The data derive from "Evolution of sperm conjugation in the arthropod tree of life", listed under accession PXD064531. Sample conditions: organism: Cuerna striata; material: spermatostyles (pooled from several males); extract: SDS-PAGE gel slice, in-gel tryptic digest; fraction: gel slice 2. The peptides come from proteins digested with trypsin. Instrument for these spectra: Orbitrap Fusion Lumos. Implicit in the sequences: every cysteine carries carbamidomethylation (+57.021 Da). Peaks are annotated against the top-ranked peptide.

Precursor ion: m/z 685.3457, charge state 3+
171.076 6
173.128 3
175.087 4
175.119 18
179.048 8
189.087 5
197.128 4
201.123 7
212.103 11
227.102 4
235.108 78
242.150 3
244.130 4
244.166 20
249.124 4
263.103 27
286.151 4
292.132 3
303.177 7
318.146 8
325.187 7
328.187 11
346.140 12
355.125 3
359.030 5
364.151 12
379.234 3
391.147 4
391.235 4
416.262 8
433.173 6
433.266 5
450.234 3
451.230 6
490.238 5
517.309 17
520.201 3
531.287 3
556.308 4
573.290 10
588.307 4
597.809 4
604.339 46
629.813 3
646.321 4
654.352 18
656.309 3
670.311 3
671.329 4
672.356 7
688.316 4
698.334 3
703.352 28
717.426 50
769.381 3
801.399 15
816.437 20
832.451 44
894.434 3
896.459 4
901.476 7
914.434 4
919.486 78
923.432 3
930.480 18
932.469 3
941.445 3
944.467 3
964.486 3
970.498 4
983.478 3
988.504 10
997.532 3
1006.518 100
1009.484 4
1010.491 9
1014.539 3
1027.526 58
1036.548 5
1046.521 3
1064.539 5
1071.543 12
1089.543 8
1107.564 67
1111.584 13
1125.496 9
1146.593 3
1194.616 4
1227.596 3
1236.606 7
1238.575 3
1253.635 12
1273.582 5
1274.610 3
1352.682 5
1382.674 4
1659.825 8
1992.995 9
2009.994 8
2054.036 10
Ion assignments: y1 at 175.12, y3 at 490.24, y5 at 703.35, y6 at 816.44, y7 at 930.48, y8 at 1027.53, y10 at 1253.64, y11 at 1382.67, b2 at 201.12, b5 at 573.29, b6 at 672.36, b7 at 801.40, y2-H2O at 286.15, y10-NH3 at 1236.61, b6-H2O at 654.35, b9-H2O at 1009.48, a2 at 173.13, internal-PNL at 325.19
Putative peptide: LSEDKVEPEPNLVNWER
Chance of being right: 0.99
Theoretical neutral mass: 2053.0116 Da; Error: +1.8 ppm; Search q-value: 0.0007; Stretches of unproven order: L1-S2, E3-K5, P8-E9, V13-N14, W15-E16
Likely co-fragmented peptide: DFTSSDLSTLQR/2 at m/z 685.33, with b2 at 263.10, y2 at 303.18, b3 at 364.15, y3 at 416.26, y4 at 517.31, y5 at 604.34, y6 at 717.43, y7 at 832.45, y8 at 919.49, y9 at 1006.52, y10 at 1107.56